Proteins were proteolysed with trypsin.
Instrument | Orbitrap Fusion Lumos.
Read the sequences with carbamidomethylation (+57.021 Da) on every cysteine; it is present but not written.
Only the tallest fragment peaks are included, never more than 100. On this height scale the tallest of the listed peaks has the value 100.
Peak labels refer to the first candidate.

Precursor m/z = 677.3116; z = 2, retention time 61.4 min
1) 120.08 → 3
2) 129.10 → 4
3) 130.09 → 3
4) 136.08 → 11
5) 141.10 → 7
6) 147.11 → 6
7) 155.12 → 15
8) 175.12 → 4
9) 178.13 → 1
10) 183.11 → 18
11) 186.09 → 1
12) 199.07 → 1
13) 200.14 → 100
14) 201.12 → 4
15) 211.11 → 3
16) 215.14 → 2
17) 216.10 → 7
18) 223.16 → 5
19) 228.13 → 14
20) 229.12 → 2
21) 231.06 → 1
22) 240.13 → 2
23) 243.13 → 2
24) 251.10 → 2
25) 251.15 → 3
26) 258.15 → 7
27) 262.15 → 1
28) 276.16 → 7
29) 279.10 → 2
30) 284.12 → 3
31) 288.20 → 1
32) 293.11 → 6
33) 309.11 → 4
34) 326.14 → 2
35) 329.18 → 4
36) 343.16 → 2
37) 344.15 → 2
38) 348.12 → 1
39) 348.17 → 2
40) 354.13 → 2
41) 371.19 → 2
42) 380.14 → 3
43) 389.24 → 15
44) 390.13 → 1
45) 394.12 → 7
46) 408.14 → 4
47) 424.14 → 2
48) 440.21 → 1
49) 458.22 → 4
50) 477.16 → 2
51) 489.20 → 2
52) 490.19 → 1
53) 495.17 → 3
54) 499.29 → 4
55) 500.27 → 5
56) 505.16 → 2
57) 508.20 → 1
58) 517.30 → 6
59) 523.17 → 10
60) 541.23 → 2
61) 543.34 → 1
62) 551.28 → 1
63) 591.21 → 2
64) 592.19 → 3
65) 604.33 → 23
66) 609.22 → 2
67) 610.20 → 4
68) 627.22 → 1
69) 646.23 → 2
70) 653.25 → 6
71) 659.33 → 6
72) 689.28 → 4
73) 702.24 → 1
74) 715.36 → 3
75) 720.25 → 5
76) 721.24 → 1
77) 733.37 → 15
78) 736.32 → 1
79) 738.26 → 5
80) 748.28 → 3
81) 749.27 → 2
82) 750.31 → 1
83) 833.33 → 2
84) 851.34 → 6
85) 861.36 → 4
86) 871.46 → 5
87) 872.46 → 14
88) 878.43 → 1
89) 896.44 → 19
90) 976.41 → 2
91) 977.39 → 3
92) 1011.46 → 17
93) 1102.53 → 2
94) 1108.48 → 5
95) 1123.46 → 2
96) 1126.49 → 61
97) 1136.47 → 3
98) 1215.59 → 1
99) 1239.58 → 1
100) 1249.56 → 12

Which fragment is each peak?
y1 = 147.11; y2 = 276.16; y3 = 389.24; y4 = 517.30; y5 = 604.33; y6 = 733.37; y7 = 896.44; y8 = 1011.46; y9 = 1126.49; y10 = 1239.58; b2 = 228.13; b3 = 343.16; y1-18 = 129.10; y1-17 = 130.09; y2-18 = 258.15; y4-18 = 499.29; y4-17 = 500.27; y6-18 = 715.36; y7-18 = 878.43; y9-18 = 1108.48; b2-17 = 211.11; b3-17 = 326.14; a2 = 200.14; internal ID-28 = 201.12; internal LE-28 = 215.14; internal SQ = 216.10; internal ID = 229.12; internal DD = 231.06; internal LE = 243.13; internal DY-28 = 251.10; internal DY = 279.10; internal YE = 293.11; internal SQL = 329.18; internal IDD = 344.15; internal QLE = 371.19; internal YES = 380.14; internal DYE-18 = 390.13; internal DDY = 394.12; internal DYE = 408.14; internal ESQL = 458.22; internal DYES = 495.17; internal YESQ = 508.20; internal DDYE = 523.17; immonium Y = 136.08

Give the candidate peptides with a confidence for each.
NIDDYESQLEK
Estimated confidence: almost certain
Other possibilities: nothing close

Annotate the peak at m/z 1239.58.
m/z 1239.58 represents y10, namely the last 10 residues (IDDYESQLEK), charge 1+.

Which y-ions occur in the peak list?
y1, y2, y3, y4, y5, y6, y7, y8, y9 and y10.

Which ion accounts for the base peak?
Peak m/z 200.14 -> a2: the first 2 residues (NI), charge 1+, minus CO.

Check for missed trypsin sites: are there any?
Count: 0.